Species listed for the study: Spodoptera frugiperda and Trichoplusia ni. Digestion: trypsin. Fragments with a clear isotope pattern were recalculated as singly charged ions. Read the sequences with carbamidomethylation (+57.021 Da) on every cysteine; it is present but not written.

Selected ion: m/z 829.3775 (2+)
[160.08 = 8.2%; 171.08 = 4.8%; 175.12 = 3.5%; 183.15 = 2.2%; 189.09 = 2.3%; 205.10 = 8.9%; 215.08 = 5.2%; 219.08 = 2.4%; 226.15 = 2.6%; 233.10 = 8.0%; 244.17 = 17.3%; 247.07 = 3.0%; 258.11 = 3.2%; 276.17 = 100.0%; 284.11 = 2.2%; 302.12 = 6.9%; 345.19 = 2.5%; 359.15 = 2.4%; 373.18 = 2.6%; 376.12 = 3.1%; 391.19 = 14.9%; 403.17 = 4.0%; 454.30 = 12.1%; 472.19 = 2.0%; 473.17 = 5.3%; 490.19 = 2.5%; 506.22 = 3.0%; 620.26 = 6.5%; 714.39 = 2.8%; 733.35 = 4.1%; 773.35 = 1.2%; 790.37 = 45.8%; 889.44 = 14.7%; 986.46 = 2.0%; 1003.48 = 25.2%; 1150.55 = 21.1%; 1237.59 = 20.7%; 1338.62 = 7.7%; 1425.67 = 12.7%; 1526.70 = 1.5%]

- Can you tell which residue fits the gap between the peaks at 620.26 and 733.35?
  Gap 113.09: leucine or isoleucine (L/I), residue mass 113.08.

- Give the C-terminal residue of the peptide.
  R, arginine.

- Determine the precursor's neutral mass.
  Taking the proton mass 1.00728 off the m/z and then multiplying by 2 gives 1656.740 Da.

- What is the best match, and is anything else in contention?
  MTSTSFNVGLNDN[+0.9840]TR [0.99]

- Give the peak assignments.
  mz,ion
276.17,y2
790.37,y7
1003.48,y9
1150.55,y10
1237.59,y11
391.19,y3
889.44,y8
1425.67,y13
205.10,a2
233.10,b2
1338.62,y12
302.12,b3-H2O
620.26,y5
215.08,b2-H2O
171.08,TS-H2O internal
733.35,y6
403.17,b4-H2O
175.12,y1
506.22,y4
373.18,y3-H2O
490.19,b5-H2O
189.09,TS internal
986.46,y9-NH3
1526.70,y14
773.35,y7-NH3

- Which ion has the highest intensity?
  At m/z 276.17: y2, corresponding to the last 2 residues (TR), charge 1+.

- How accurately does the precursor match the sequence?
  Using the theoretical m/z of 829.3780, one obtains an error of -0.5 ppm.

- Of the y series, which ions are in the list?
  y1, y2, y3, y4, y5, y6, y7, y8, y9, y10, y11, y12, y13 and y14.

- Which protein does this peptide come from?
  Microtubule-associated protein Jupiter (LOC113499617, A0A7E5W639, Trichoplusia ni), residues 14 to 28.